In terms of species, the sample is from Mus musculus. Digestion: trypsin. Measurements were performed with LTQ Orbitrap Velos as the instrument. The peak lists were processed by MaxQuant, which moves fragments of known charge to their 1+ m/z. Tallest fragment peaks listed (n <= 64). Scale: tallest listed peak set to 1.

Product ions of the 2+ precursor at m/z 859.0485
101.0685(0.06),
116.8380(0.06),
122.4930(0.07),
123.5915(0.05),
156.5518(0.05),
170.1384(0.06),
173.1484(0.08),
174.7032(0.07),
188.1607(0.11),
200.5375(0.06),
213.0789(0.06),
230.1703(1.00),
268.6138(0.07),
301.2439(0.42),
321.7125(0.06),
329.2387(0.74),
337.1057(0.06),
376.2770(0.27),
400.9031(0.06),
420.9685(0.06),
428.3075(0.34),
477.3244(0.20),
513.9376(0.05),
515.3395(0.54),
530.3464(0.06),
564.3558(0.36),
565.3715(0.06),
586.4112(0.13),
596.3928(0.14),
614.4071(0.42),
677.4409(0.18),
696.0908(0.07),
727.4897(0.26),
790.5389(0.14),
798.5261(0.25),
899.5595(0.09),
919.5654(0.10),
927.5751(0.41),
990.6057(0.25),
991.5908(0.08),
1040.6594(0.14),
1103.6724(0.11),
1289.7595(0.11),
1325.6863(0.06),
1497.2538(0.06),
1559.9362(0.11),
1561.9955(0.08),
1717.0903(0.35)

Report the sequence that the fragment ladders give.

At charge 2+, a precursor m/z of 859.0485 gives a neutral mass of 1716.082 Da.

From a start of water plus a proton (19.018), the y ions read from the C-terminal end:
y1 376.2770: +357.2592 = K(+229.16)
y2 477.3244: +101.0474 = T
y3 564.3558: +87.0314 = S
y4 677.4409: +113.0851 = L/I
y6 919.5654: +242.1245 = tentatively E + L/I, order unknown
y7 990.6057: +71.0403 = A
From the final y ion to the full peptide (MH+): 726.48 = a stretch of undetermined residues

The b ladder begins at 1.007 (a proton) and is read from the N-terminus:
b1 329.2387: +328.2314 = V with the terminal +229.16
b2 428.3075: +99.0688 = V
b3 515.3395: +87.0320 = S
b4 614.4071: +99.0676 = V
b5 727.4897: +113.0826 = L/I
b6 798.5261: +71.0364 = A
b7 927.5751: +129.0490 = E
b8 1040.6594: +113.0843 = L/I

The match is (tmt)-VVSVIAELLSTK(tmt) (calculated mass 1716.080 Da). The ladders do not distinguish L from I.

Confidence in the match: 99%
Peak annotations:
230.17,whole tag
301.24,a1
329.24,b1
376.28,y1
428.31,b2
477.32,y2
515.34,b3
564.36,y3
586.41,a4
596.39,b4-18
614.41,b4
677.44,y4
727.49,b5
798.53,b6
919.57,y6
927.58,b7
990.61,y7
1040.66,b8
1717.09,parent